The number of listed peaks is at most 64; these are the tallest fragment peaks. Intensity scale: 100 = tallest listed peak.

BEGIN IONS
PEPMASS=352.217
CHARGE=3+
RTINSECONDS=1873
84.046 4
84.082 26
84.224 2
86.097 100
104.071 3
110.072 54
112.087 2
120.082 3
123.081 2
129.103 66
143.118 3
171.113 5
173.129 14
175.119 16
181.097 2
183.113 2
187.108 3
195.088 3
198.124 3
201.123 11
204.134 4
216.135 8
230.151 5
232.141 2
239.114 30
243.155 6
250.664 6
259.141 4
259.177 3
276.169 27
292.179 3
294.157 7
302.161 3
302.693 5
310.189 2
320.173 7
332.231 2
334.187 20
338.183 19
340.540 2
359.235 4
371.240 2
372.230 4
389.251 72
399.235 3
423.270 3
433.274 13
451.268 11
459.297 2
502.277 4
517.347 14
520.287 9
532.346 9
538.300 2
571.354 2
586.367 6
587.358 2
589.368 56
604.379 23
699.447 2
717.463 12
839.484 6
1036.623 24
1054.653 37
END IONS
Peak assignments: 175.119 (y1 +R), 276.169 (y2 +T), 389.251 (y3 +L), 517.347 (y4 +K), 259.177 (y4 2+), 604.379 (y5 +S), 302.693 (y5 2+), 717.463 (y6 +L), 359.235 (y6 2+), 459.297 (y8 2+ +TV), 239.114 (b2 +HT), 338.183 (b3 +V), 451.268 (b4 +L), 538.300 (b5 +S), 259.141 (y2-NH3), 371.240 (y3-H2O), 250.664 (y4-NH3 2+), 586.367 (y5-H2O), 587.358 (y5-NH3), 699.447 (y6-H2O), 320.173 (b3-H2O), 520.287 (b5-H2O), 310.189 (a3), 423.270 (a4), 173.129 (internal-TV-CO), 183.113 (internal-TV-H2O), 198.124 (internal-SK-H2O), 201.123 (internal-TV), 216.135 (internal-SK), 84.082 (immonium K-NH3), 86.097 (immonium L/I), 110.072 (immonium H), 112.087 (immonium R-NH3)
Candidates, best first:
1) HTVLSKLTR (confidence 0.99)
PTMs: none; Calculated monoisotopic mass: 1053.6295 Da; Intensity explained: 62%; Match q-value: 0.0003; From protein: Mid1-interacting protein 1 (MID1IP1, Q9NPA3); Observed mass: 1053.629 Da; Order not shown by the fragments: none

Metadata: Material from Homo sapiens was analysed. The sample: extract: MHC class I immunoprecipitated peptides. Peptides analyzed as is, no protease digest. The instrument was orbitrap.